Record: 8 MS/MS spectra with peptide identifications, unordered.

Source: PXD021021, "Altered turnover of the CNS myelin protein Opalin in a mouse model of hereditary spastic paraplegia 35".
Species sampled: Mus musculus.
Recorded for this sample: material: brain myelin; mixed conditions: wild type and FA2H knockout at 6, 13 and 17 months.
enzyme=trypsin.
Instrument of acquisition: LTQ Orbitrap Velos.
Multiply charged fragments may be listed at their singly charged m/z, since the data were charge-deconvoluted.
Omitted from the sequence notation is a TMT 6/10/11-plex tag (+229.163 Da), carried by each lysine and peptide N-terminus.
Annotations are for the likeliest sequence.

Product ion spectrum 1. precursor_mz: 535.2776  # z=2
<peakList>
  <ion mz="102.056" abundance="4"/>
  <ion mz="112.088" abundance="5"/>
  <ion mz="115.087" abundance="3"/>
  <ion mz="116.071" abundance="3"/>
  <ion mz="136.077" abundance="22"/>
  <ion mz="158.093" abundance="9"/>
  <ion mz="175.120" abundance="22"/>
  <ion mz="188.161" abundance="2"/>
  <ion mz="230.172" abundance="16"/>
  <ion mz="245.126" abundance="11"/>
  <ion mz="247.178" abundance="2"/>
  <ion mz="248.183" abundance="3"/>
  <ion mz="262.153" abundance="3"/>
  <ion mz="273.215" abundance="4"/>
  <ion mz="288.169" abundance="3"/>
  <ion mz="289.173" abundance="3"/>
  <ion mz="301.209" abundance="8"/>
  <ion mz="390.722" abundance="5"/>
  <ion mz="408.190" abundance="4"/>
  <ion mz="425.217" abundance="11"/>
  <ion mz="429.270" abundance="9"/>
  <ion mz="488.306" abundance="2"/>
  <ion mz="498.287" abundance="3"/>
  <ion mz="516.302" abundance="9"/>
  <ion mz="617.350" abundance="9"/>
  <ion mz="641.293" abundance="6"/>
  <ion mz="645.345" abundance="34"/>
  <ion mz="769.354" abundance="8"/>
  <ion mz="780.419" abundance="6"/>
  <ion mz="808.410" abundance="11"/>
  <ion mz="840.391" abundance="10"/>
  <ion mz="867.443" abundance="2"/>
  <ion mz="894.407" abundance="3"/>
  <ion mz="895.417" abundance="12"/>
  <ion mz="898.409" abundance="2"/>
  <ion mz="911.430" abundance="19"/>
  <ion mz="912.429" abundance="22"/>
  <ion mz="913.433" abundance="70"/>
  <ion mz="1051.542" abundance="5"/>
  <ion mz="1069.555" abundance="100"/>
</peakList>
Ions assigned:
1069.555,parent
645.345,b4
175.120,y1
136.077,immonium Y
230.172,whole tag
808.410,b5
245.126,y2-NH3
425.217,y3
429.270,b2
617.350,a4
516.302,b3
158.093,y1-NH3
301.209,b1
769.354,y6
641.293,y5
780.419,a5
112.088,immonium R-NH3
273.215,a1
102.056,immonium E
408.190,y3-NH3
498.287,b3-H2O
262.153,y2
488.306,a3
Assignment: AQSEYSR
Probability correct: 90%
Could also be: none found
Organism: Mus musculus
Stretches of unproven order: none

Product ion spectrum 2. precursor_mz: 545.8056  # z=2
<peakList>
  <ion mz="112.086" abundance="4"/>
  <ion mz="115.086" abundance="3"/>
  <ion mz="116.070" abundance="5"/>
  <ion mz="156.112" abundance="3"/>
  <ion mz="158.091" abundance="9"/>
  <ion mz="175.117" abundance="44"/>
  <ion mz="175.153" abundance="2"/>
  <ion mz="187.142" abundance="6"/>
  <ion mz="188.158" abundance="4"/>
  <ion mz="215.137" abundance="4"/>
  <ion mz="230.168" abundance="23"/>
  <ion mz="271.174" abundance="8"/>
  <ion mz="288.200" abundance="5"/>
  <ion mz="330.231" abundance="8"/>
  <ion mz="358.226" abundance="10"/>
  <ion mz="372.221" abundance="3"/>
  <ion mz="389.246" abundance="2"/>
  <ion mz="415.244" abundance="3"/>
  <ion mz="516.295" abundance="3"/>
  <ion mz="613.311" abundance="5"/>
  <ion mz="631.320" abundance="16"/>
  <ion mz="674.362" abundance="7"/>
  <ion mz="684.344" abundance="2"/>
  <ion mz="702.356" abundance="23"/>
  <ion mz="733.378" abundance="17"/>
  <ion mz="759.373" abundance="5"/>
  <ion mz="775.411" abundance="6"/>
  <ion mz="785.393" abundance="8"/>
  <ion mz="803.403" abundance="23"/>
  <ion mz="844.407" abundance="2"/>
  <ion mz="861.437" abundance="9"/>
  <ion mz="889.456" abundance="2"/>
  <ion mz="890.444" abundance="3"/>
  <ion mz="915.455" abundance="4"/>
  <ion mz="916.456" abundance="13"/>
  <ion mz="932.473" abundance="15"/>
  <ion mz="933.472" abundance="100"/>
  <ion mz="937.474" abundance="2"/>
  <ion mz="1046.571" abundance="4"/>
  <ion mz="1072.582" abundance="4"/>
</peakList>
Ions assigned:
175.117,y1
803.403,b6
230.168,whole tag
702.356,b5
733.378,y7
631.320,b4
358.226,b1
158.091,y1-NH3
271.174,y2-NH3
785.393,b6-H2O
330.231,a1
674.362,a5
187.142,internal-TL-CO
775.411,a6
613.311,b4-H2O
288.200,y2
215.137,internal-TL
112.086,immonium R-NH3
372.221,y3-NH3
516.295,a3
415.244,b2
684.344,b5-H2O
389.246,y3
Assignment: QGESATLR
Probability correct: 90%
Could also be: none found
Stretches of unproven order: E3-S4

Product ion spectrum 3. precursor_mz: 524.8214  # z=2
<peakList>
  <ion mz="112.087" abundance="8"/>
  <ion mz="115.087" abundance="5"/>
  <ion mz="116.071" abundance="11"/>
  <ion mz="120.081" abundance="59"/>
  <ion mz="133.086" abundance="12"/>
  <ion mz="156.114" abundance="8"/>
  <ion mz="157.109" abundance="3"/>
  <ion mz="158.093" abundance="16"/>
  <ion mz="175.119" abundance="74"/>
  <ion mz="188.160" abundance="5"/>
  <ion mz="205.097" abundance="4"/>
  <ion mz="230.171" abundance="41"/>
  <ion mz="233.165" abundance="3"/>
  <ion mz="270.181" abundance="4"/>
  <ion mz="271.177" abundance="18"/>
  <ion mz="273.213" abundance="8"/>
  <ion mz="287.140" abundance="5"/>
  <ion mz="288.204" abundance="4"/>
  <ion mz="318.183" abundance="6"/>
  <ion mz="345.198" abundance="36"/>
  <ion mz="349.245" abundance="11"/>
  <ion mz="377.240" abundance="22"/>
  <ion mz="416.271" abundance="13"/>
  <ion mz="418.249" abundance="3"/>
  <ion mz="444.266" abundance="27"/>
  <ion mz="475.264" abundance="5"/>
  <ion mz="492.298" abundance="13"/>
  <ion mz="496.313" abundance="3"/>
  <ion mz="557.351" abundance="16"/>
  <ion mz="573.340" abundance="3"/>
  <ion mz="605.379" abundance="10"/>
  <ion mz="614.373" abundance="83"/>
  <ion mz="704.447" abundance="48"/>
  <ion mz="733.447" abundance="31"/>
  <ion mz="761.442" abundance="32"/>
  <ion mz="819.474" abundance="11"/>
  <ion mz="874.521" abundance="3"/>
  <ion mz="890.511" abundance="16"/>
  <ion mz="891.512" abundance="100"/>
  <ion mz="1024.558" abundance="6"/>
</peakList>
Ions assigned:
614.373,b4
175.119,y1
120.081,immonium F
704.447,y6
230.171,whole tag
345.198,b1
761.442,b5
733.447,a5
444.266,b2
271.177,y2-NH3
158.093,y1-NH3
557.351,b3
416.271,a2
492.298,y4
605.379,y5
112.087,immonium R-NH3
318.183,internal-LGF
475.264,y4-NH3
288.204,y2
205.097,internal-GF
270.181,internal-VLG
157.109,y1-H2O
874.521,b6
418.249,y3-NH3
Assignment: DVLGFLR
Probability correct: 85%
Could also be: none found
Stretches of unproven order: none

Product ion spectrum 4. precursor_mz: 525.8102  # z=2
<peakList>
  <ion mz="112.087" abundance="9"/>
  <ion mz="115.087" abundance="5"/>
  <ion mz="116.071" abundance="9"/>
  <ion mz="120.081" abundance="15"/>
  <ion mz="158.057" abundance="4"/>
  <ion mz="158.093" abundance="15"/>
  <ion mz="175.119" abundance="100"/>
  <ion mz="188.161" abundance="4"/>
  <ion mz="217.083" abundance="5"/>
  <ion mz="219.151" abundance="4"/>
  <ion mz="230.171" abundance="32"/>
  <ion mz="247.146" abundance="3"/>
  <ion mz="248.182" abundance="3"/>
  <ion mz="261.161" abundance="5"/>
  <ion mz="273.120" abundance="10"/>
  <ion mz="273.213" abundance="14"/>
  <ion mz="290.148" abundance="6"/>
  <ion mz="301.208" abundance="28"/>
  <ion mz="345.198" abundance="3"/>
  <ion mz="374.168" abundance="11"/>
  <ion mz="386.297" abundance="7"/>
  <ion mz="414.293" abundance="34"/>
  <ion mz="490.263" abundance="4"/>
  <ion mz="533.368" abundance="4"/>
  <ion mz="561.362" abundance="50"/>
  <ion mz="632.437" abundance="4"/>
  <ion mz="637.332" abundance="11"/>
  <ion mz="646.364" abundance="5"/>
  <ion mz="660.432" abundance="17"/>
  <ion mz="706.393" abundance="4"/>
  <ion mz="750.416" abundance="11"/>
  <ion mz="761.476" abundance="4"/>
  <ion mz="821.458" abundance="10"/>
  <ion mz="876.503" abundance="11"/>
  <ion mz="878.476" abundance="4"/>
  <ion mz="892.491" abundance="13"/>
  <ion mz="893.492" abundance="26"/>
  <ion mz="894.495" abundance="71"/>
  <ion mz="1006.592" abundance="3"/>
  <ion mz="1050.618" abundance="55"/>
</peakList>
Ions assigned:
175.119,y1
1050.618,parent
561.362,b3
414.293,b2
230.171,whole tag
301.208,b1
660.432,b4
120.081,immonium F
158.093,y1-NH3
273.213,a1
374.168,y3-NH3
637.332,y5
876.503,b6
750.416,y6
273.120,y2-NH3
112.087,immonium R-NH3
386.297,a2
290.148,y2
217.083,internal-TD
261.161,internal-IF
490.263,y4
533.368,a3
761.476,b5
219.151,internal-FV-CO
632.437,a4
247.146,internal-FV
Assignment: AIFVTDR
Probability correct: 85%
Could also be: none found
Organism: Mus musculus
Stretches of unproven order: none

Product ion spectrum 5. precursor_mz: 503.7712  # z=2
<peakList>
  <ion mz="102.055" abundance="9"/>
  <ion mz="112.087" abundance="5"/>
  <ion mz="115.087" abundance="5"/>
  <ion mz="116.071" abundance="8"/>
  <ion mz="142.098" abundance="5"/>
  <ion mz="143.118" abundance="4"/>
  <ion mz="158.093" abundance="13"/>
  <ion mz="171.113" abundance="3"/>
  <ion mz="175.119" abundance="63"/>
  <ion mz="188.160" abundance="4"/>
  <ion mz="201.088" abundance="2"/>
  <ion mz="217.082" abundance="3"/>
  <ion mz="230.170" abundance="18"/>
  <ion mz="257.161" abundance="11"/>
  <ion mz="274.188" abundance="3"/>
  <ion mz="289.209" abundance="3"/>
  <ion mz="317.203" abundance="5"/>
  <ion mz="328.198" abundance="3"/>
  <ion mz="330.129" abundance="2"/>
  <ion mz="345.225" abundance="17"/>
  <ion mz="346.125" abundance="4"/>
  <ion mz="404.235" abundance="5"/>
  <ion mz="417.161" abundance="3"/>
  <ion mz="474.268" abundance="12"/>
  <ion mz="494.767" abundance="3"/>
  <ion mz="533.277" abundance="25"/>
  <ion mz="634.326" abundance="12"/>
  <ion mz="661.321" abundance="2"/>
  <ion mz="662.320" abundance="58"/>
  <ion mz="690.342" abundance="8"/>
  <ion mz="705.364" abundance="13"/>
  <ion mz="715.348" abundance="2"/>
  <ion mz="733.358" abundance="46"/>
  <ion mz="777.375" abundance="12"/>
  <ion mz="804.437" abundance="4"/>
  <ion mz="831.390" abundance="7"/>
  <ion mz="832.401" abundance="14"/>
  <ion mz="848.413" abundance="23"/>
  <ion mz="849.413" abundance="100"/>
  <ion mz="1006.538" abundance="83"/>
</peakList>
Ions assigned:
1006.538,parent
175.119,y1
662.320,b4
733.358,b5
533.277,b3
230.170,whole tag
345.225,y3
158.093,y1-NH3
705.364,a5
634.326,a4
474.268,y4
257.161,y2-NH3
102.055,immonium E
690.342,y6
404.235,b2
317.203,b1
112.087,immonium R-NH3
346.125,internal-SEE
143.118,internal-AV-CO
417.161,internal-SEEA
328.198,y3-NH3
289.209,a1
494.767,parent-H2O²⁺
274.188,y2
171.113,internal-AV
217.082,internal-SE
201.088,internal-EA
715.348,b5-H2O
330.129,internal-EEA
Assignment: SSEEAVR
Probability correct: 90%
Could also be: none found
Stretches of unproven order: none

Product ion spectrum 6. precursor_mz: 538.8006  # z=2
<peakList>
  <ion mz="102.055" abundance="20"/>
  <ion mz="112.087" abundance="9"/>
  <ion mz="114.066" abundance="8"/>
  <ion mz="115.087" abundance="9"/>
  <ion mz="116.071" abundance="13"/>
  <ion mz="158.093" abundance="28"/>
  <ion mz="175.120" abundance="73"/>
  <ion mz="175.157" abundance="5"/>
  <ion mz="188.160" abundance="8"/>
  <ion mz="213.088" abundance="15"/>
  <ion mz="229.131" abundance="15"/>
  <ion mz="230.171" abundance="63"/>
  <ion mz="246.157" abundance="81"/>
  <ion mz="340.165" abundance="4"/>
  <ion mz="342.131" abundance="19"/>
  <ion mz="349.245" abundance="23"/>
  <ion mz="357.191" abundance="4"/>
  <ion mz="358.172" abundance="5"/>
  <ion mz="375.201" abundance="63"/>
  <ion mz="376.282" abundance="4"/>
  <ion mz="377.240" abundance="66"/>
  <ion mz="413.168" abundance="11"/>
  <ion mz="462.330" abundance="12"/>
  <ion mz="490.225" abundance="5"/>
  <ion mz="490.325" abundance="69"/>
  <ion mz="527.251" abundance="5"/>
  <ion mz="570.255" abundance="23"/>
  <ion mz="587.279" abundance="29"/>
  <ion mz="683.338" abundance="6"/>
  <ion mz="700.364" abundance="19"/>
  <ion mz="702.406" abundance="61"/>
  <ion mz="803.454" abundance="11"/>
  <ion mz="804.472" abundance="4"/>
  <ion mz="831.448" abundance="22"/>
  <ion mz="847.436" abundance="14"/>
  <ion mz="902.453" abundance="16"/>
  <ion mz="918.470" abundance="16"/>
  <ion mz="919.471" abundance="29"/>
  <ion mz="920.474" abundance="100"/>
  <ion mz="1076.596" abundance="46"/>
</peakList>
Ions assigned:
246.157,y2
175.120,y1
490.325,b2
377.240,b1
375.201,y3
230.171,whole tag
702.406,b4
1076.596,parent
587.279,y5
158.093,y1-NH3
349.245,a1
570.255,y5-NH3
831.448,b5
102.055,immonium E
342.131,internal-PDE
700.364,y6
213.088,internal-PD
229.131,y2-NH3
462.330,a2
803.454,a5
413.168,internal-PDEA
112.087,immonium R-NH3
683.338,y6-NH3
490.225,y4
358.172,y3-NH3
357.191,y3-H2O
Assignment: FLPDEAR
Probability correct: 90%
Could also be: none found
Organism: Mus musculus
Stretches of unproven order: none

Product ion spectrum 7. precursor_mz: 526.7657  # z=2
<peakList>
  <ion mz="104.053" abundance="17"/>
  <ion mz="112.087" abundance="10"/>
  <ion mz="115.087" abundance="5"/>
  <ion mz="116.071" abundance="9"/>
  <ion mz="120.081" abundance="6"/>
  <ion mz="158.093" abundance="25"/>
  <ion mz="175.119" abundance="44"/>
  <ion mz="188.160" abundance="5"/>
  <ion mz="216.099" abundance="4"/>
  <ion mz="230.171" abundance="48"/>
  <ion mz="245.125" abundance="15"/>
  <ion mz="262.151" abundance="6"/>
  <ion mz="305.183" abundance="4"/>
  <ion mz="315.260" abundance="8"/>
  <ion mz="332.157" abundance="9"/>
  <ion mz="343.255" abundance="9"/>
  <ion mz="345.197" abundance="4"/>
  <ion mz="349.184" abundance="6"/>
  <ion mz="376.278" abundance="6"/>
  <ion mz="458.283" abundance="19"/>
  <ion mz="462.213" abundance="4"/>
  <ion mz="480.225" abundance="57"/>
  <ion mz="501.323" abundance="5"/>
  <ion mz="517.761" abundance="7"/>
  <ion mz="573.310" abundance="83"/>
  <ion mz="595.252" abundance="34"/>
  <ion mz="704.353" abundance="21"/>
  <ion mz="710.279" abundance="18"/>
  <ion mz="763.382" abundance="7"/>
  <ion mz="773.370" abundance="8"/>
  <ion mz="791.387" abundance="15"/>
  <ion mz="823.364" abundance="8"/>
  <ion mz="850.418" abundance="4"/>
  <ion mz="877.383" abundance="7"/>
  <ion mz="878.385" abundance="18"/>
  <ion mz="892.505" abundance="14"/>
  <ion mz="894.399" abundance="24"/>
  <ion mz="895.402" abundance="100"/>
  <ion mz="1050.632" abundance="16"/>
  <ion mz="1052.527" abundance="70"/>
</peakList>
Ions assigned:
573.310,b3
1052.527,parent
480.225,y4
230.171,whole tag
175.119,y1
595.252,y5
158.093,y1-NH3
704.353,b4
458.283,b2
710.279,y6
104.053,immonium M
245.125,y2-NH3
791.387,b5
112.087,immonium R-NH3
343.255,b1
332.157,y3-NH3
773.370,b5-H2O
315.260,a1
517.761,parent-H2O²⁺
349.184,y3
262.151,y2
462.213,y4-H2O
Assignment: IDDMSSR
Probability correct: 90%
Could also be: none found
Organism: Mus musculus
Stretches of unproven order: none

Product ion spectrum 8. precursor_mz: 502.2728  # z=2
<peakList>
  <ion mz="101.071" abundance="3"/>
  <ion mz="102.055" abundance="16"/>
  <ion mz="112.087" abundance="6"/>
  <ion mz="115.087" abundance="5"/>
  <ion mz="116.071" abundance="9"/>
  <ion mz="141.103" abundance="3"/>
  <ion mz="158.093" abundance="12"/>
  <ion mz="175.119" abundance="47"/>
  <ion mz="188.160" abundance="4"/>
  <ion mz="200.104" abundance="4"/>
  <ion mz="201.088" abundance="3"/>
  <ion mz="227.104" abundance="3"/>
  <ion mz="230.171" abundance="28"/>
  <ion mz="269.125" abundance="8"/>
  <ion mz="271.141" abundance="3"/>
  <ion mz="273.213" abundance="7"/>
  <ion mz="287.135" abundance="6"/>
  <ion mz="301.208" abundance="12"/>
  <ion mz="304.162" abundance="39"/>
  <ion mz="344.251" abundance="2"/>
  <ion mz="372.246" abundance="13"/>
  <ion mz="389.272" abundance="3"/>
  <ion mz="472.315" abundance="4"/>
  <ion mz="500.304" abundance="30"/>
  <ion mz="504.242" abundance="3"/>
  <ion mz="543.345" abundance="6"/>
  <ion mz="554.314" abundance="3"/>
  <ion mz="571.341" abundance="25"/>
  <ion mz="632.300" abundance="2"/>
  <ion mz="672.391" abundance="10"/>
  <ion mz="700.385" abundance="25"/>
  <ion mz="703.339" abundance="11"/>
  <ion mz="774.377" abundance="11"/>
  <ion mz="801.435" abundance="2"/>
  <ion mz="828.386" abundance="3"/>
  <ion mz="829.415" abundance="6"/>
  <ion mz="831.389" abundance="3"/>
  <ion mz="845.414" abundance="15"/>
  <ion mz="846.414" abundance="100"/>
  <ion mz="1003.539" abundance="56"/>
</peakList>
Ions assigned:
1003.539,parent
175.119,y1
304.162,y2
500.304,b3
230.171,whole tag
700.385,b5
571.341,b4
102.055,immonium E
372.246,b2
301.208,b1
158.093,y1-NH3
703.339,y6
672.391,a5
273.213,a1
287.135,y2-NH3
112.087,immonium R-NH3
543.345,a4
200.104,internal-AQ
504.242,y4
271.141,internal-AQA
101.071,immonium Q
201.088,internal-AE
554.314,b4-NH3
632.300,y5
344.251,a2
Assignment: AAQAEER
Probability correct: 85%
Could also be: none found
Organism: Mus musculus
Stretches of unproven order: none